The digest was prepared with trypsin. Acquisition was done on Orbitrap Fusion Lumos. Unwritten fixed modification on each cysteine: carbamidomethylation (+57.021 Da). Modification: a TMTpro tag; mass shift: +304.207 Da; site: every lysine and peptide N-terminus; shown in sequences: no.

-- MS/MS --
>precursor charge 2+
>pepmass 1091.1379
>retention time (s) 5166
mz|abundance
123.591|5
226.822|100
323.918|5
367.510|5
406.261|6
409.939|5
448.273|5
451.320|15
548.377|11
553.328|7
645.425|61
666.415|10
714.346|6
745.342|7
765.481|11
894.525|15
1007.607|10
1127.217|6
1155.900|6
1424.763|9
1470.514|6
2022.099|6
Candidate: TFLVEIGTEELPPK (99%)
Modified residues: only the fixed ones | Formula: C89[13C]14H167N17[15N]4O29 | Cleavages seen: 9 of 13 | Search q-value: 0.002 | Neutral mass: 2180.261 Da
Peaks accounted for: 645.425 is y3, 451.320 is y1, 894.525 is b5, 548.377 is y2, 765.481 is b4, 666.415 is b3, 1007.607 is b6, 553.328 is b2, 406.261 is b1